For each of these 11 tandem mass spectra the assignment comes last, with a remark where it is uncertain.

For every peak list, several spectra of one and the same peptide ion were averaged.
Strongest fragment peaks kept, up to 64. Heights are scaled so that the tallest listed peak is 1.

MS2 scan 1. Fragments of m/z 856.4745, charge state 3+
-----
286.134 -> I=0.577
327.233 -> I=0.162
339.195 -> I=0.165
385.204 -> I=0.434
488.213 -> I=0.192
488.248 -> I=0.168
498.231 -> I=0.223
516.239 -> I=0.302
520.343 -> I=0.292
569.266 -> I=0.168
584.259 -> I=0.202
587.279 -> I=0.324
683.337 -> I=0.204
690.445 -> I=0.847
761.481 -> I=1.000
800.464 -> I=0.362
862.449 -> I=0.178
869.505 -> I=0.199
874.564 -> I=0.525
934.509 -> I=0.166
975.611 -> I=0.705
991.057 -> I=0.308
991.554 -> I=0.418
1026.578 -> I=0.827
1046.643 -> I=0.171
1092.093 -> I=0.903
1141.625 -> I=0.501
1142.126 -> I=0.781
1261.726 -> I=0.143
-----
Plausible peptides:
1. EGVVMAIMHPGIAAGSATLAGIILFK (confidence 99%)
Elemental formula: C117H195N29O31S2
Peak identities:
m/z 286.134: b3+
m/z 339.195: int PGIA
m/z 385.204: b4+
m/z 488.248: a5+
m/z 498.231: b5-H2O+
m/z 516.239: b5+
m/z 520.343: y4+
m/z 569.266: b6-H2O+
m/z 587.279: b6+
m/z 690.445: y6+
m/z 761.481: y7+
m/z 800.464: y17++
m/z 874.564: y8+
m/z 934.509: y19++
m/z 975.611: y9+
m/z 991.057: y20++
m/z 991.554: y20++ iso1
m/z 1026.578: y21++
m/z 1046.643: y10+
m/z 1092.093: y22++
m/z 1141.625: y23++
m/z 1142.126: y23++ iso1
m/z 1261.726: y13+

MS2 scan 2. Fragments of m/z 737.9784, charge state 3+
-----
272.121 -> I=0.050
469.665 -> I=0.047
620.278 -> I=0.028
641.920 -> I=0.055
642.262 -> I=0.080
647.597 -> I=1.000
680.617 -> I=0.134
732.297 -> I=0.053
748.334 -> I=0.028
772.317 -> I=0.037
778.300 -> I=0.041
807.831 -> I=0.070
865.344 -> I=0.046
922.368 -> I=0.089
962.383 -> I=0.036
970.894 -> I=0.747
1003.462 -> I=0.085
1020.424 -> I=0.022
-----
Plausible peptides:
1. GDVPNDANEHC[+57.0215]PGTQSEEAGK (confidence 90%)
Elemental formula: C87H134N28O38S
Peak identities:
m/z 272.121: b3+
m/z 620.278: y6+
m/z 642.262: y12-NH3++
m/z 647.597: y18+++
m/z 680.617: y19+++
m/z 732.297: precursor-NH3+++
m/z 748.334: y7+
m/z 772.317: y14++
m/z 807.831: y15++
m/z 865.344: y16++
m/z 922.368: y17++
m/z 962.383: y18-NH3++
m/z 970.894: y18++
m/z 1003.462: y10+
m/z 1020.424: y19++

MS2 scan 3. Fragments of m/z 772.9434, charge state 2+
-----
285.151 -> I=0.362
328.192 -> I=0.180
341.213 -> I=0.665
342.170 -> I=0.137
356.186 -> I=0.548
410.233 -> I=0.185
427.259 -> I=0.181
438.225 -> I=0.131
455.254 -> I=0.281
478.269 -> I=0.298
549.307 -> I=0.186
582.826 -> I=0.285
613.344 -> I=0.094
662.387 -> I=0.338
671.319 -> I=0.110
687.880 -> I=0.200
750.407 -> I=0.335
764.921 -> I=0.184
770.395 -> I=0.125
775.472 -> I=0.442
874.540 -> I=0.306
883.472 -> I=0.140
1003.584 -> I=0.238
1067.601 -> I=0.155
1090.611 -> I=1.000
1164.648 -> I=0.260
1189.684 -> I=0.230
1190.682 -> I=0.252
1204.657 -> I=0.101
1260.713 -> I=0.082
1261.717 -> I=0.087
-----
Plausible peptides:
1. GLNAVSEVLLAHPPK (confidence 99%)
Elemental formula: C70H117N19O20
Peak identities:
m/z 285.151: b3+
m/z 328.192: a4+
m/z 341.213: y3+
m/z 356.186: b4+
m/z 427.259: a5+
m/z 438.225: b5-NH3+
m/z 455.254: b5+
m/z 478.269: y4+
m/z 549.307: y5+
m/z 662.387: y6+
m/z 671.319: b7+
m/z 687.880: y13++
m/z 770.395: b8+
m/z 775.472: y7+
m/z 874.540: y8+
m/z 883.472: b9+
m/z 1003.584: y9+
m/z 1067.601: b11+
m/z 1090.611: y10+
m/z 1189.684: y11+
m/z 1190.682: y11+ iso1
m/z 1204.657: b12+
m/z 1260.713: y12+
m/z 1261.717: y12+ iso1

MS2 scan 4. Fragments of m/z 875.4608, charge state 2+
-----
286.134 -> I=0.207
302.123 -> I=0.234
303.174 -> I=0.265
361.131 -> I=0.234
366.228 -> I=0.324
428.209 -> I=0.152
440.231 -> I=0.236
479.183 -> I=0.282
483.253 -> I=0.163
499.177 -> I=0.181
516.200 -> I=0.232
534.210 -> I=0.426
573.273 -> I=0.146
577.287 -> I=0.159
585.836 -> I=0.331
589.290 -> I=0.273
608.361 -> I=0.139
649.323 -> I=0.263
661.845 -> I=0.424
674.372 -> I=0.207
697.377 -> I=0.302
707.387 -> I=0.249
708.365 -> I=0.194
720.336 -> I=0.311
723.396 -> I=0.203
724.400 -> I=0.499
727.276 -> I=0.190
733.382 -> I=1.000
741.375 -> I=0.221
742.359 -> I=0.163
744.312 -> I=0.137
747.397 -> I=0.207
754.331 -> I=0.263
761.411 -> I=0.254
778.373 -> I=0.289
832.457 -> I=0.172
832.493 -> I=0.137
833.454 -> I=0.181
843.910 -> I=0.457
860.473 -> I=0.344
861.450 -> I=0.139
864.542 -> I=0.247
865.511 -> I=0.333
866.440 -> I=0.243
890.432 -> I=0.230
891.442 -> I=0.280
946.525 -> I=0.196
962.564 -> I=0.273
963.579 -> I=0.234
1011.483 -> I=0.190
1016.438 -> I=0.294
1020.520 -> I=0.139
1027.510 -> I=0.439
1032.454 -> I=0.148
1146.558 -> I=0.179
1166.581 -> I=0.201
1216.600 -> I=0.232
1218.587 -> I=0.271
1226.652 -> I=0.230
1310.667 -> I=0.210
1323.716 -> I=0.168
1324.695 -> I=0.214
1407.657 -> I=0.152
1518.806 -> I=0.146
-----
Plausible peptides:
1. GLDAAPVVHLEAHHAGR (confidence 99%)
Elemental formula: C76H120N26O22
Peak identities:
m/z 286.134: b3+
m/z 303.174: y3+
m/z 428.209: b5+
m/z 440.231: y4+
m/z 577.287: y5+
m/z 661.845: y12++
m/z 697.377: y13++
m/z 723.396: b8+
m/z 832.457: a9+
m/z 833.454: a9+ iso1
m/z 860.473: b9+
m/z 866.440: precursor-H2O++
m/z 890.432: y8+
m/z 1027.510: y9+
m/z 1310.667: b13+
m/z 1518.806: b15+

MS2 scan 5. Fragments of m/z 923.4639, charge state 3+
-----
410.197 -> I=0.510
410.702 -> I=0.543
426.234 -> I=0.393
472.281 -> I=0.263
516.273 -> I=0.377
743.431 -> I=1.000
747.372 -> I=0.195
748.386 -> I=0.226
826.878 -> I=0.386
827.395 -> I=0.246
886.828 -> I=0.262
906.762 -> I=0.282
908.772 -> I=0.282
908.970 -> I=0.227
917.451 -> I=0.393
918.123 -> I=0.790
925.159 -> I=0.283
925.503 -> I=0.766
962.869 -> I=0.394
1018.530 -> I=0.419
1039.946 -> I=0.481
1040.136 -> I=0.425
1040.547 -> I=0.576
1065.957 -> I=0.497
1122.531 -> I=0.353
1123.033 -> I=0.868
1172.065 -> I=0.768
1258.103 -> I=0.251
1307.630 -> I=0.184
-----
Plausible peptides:
1. GPTGIVATNLHC[+57.0215]AEETVASILEDDKK (confidence 60%)
Peak identities:
m/z 426.234: b5+
m/z 747.372: y6+
m/z 917.451: precursor-H2O+++
m/z 1018.530: y9+
m/z 1122.531: y20++
m/z 1123.033: y20++ iso1
m/z 1172.065: y21++
m/z 1307.630: y24++

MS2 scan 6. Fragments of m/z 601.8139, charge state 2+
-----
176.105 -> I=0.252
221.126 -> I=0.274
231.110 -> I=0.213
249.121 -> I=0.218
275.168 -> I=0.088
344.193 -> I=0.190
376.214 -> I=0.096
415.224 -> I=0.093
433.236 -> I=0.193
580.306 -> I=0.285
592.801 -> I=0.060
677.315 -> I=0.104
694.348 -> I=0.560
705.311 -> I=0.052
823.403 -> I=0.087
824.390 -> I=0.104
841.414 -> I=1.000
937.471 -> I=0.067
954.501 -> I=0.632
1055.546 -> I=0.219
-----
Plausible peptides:
1. FTIFNFGTQK (confidence 99%)
Elemental formula: C58H83N13O15
Peak identities:
m/z 221.126: a2+
m/z 231.110: b2-H2O+
m/z 249.121: b2+
m/z 275.168: y2+
m/z 344.193: b3-H2O+
m/z 376.214: y3+
m/z 415.224: y4-H2O+
m/z 433.236: y4+
m/z 580.306: y5+
m/z 592.801: precursor-H2O++
m/z 677.315: y6-NH3+
m/z 694.348: y6+
m/z 823.403: y7-H2O+
m/z 824.390: y7-NH3+
m/z 841.414: y7+
m/z 937.471: y8-NH3+
m/z 954.501: y8+
m/z 1055.546: y9+

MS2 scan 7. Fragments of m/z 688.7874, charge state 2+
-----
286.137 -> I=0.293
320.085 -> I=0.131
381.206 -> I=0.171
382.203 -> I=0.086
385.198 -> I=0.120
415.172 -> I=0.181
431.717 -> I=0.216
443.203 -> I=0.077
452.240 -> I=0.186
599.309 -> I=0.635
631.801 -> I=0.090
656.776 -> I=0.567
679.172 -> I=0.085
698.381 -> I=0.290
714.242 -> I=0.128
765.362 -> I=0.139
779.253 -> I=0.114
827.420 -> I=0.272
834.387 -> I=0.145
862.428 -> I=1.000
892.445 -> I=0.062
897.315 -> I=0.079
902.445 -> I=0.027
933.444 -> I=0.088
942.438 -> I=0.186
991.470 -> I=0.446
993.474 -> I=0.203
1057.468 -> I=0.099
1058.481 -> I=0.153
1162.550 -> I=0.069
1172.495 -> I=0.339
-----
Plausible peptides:
1. GM[+15.9949]DDDEVFAYAK (confidence 99%)
Elemental formula: C59H85N13O23S
Peak identities:
m/z 320.085: b3+
m/z 381.206: y3+
m/z 382.203: y3+ iso1
m/z 452.240: y4+
m/z 599.309: y5+
m/z 656.776: precursor-CH4SO++
m/z 679.172: b6+
m/z 698.381: y6+
m/z 714.242: b7-CH4SO+
m/z 827.420: y7+
m/z 942.438: y8+
m/z 1057.468: y9+
m/z 1172.495: y10+

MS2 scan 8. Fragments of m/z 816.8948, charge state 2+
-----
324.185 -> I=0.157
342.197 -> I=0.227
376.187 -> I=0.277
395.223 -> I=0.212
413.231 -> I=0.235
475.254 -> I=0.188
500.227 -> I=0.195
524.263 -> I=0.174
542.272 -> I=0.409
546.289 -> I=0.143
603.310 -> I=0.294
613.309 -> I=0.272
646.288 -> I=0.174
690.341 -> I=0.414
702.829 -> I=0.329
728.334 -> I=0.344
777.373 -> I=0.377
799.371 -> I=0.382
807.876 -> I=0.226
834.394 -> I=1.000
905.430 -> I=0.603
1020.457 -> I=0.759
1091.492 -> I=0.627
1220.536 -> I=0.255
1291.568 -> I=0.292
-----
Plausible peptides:
1. EVIAEADAGSSGAVSGGR (confidence 99%)
Elemental formula: C65H109N21O28
Peak identities:
m/z 324.185: b3-H2O+
m/z 342.197: b3+
m/z 376.187: y4+
m/z 395.223: b4-H2O+
m/z 413.231: b4+
m/z 475.254: y5+
m/z 524.263: b5-H2O+
m/z 542.272: b5+
m/z 546.289: y6+
m/z 603.310: y7+
m/z 613.309: b6+
m/z 646.288: y15++
m/z 690.341: y8+
m/z 702.829: y16++
m/z 728.334: b7+
m/z 777.373: y9+
m/z 799.371: b8+
m/z 807.876: precursor-H2O++
m/z 834.394: y10+
m/z 905.430: y11+
m/z 1020.457: y12+
m/z 1091.492: y13+
m/z 1220.536: y14+
m/z 1291.568: y15+

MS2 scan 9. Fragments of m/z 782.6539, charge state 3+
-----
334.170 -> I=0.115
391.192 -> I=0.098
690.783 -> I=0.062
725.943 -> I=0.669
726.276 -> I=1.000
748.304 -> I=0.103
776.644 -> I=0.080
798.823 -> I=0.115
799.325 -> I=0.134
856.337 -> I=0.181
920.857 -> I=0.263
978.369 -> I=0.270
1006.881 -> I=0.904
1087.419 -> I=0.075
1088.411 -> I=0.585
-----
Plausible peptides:
1. GLYGDEDTN[+0.9840]GHVDNMC[+57.0215]C[+57.0215]FIK (confidence 85%)
Elemental formula: C97H144N26O36S3
Peak identities:
m/z 334.170: b3+
m/z 391.192: b4+
m/z 690.783: y11++
m/z 725.943: y18+++
m/z 726.276: y18+++ iso1
m/z 748.304: y12++
m/z 776.644: precursor-H2O+++
m/z 798.823: y13++
m/z 799.325: y13++ iso1
m/z 856.337: y14++
m/z 920.857: y15++
m/z 978.369: y16++
m/z 1006.881: y17++
m/z 1087.419: y8+
m/z 1088.411: y18++

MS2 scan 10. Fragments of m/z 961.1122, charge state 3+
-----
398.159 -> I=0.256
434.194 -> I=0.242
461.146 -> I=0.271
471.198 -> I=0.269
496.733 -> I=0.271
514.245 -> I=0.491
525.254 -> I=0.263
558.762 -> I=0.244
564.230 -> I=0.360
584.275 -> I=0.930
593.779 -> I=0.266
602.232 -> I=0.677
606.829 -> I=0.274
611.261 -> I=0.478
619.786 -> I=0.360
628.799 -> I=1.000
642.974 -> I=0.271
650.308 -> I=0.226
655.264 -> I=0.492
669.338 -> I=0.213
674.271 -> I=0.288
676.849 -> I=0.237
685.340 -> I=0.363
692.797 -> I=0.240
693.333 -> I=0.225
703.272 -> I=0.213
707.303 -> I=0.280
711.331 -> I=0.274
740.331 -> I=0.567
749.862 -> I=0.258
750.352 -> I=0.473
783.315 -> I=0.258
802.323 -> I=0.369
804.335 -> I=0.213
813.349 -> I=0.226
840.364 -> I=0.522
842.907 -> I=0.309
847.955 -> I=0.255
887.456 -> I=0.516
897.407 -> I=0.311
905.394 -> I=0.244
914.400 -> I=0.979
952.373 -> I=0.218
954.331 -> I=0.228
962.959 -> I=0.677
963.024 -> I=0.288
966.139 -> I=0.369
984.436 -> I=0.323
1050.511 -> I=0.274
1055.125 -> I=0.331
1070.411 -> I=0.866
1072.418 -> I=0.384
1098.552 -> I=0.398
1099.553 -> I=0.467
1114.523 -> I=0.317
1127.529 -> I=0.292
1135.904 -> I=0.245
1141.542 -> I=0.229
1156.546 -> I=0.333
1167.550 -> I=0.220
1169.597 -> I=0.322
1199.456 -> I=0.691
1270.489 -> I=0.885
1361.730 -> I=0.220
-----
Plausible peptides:
1. EEQSQAQILSAALEIAEDDTQDFDSK (confidence 90%)
Elemental formula: C120H189N31O51
Peak identities:
m/z 461.146: int EDDT
m/z 602.232: b5+
m/z 611.261: y5+
m/z 655.264: b6-H2O+
m/z 783.315: b7-H2O+
m/z 804.335: y14-H2O++
m/z 813.349: y14++
m/z 840.364: y7+
m/z 914.400: b8+
m/z 984.436: y18++
m/z 1070.411: y9+
m/z 1114.523: b10+
m/z 1167.550: b11-H2O+
m/z 1199.456: y10+
m/z 1270.489: y11+

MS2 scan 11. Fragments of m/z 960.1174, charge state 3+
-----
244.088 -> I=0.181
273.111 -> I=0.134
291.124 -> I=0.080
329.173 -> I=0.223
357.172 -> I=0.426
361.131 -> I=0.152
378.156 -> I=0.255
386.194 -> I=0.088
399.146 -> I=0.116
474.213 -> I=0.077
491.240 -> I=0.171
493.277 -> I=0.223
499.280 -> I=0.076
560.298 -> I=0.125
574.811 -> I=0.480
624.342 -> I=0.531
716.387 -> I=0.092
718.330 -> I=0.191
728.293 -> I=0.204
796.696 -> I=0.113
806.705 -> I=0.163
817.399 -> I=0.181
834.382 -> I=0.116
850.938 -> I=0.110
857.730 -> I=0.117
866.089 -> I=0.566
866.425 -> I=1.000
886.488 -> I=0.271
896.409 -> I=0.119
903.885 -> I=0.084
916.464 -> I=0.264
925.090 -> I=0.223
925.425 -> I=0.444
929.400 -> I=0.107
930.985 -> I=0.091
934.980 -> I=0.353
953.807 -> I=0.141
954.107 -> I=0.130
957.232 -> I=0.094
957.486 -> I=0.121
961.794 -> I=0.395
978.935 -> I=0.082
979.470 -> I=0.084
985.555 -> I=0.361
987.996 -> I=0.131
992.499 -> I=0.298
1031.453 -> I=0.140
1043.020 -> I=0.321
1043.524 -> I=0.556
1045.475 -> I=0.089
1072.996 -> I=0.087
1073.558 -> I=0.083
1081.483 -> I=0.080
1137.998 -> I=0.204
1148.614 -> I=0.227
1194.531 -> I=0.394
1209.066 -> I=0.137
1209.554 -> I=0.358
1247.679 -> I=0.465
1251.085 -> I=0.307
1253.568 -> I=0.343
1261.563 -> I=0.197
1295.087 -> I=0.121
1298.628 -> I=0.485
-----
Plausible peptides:
1. GADIPTYVVGVNEGDYDHSVADIISNAS (confidence 90%)
Elemental formula: C124H188N32O47
Peak identities:
m/z 244.088: b3+
m/z 273.111: y3-H2O+
m/z 291.124: y3+
m/z 329.173: a4+
m/z 357.172: b4+
m/z 361.131: y4-NH3+
m/z 378.156: y4+
m/z 386.194: int ISNA
m/z 474.213: y5-NH3+
m/z 491.240: y5+
m/z 560.298: int PTYVV
m/z 718.330: b7+
m/z 817.399: b8+
m/z 903.885: y17++
m/z 916.464: b9+
m/z 954.107: precursor-H2O+++
m/z 1031.453: y20++
m/z 1137.998: b22++
m/z 1194.531: b23++
m/z 1251.085: b24++
m/z 1261.563: y24++
m/z 1298.628: b13-NH3+

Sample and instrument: Species of origin: Zea mays. The technique used to fragment the peptides was CID.